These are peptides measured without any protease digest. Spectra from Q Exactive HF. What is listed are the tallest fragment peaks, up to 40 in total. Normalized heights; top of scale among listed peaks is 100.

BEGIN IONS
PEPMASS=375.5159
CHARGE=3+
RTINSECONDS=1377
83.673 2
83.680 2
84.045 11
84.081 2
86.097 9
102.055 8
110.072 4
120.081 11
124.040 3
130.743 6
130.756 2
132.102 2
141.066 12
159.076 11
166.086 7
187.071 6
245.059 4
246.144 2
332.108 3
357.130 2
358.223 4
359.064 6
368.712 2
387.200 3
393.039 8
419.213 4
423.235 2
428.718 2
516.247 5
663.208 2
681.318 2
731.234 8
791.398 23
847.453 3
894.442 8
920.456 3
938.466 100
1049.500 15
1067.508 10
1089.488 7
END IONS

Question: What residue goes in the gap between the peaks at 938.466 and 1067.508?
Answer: Peak-to-peak difference 129.042; matches glutamate (E), residue mass 129.043.

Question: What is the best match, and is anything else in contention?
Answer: GETREERTF, probability 0.99

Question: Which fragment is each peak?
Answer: 938.47 is y7, 1049.50 is y8-H2O, 159.08 is a2, 120.08 is immonium F, 84.05 is immonium E-H2O, 1067.51 is y8, 102.06 is immonium E, 166.09 is y1, 187.07 is b2, 419.21 is y6++, 920.46 is y7-H2O, 387.20 is int. ETR, 681.32 is y5, 423.24 is y3

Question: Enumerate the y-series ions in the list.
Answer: y1, y3, y5, y6, y7 and y8.

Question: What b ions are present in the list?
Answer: b2.